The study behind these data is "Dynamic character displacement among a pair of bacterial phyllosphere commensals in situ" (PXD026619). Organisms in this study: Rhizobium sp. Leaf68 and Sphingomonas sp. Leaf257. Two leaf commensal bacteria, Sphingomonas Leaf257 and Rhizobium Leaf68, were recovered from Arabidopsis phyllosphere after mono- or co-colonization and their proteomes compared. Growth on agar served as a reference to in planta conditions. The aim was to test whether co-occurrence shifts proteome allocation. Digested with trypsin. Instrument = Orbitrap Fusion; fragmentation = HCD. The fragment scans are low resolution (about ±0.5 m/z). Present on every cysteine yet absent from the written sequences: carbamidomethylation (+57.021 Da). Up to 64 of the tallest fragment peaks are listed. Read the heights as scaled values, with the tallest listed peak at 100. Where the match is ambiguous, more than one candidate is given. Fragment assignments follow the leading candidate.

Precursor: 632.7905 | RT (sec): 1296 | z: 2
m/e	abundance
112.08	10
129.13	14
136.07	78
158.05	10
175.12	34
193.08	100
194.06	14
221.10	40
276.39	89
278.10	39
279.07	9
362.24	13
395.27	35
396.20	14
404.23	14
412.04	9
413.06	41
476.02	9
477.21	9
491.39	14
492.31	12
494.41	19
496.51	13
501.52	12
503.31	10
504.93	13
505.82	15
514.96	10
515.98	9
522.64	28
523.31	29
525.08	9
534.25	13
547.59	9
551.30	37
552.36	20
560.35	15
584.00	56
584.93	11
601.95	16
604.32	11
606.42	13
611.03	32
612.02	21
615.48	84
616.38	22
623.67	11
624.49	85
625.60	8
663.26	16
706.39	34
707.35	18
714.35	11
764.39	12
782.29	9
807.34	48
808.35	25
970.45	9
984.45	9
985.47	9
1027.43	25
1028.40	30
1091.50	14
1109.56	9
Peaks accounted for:
* 175.12 = y1
* 395.27 = y3
* 551.30 = y4
* 362.24 = y6(2+)
* 494.41 = y8(2+)
* 604.32 = y10(2+)
* 221.10 = b2
* 278.10 = b3
* 714.35 = b7
* 158.05 = y1-NH3
* 534.25 = y4-NH3
* 807.34 = y7-NH3
* 970.45 = y8-NH3
* 1027.43 = y9-NH3
* 193.08 = a2
* 623.67 = p-H2O(2+)
* 136.07 = Imm-Y
* 808.35 = y7-NH3 13C
Match: GYGYTGDRYGR
P(correct): 0.99
Alternatives: -
Modified residues: none
Formula: C55H77N17O18
Calculated monoisotopic mass: 1263.5632 Da
Mass error: +2.5 ppm
Share of listed intensity explained: 37%
Measured neutral mass: 1263.566 Da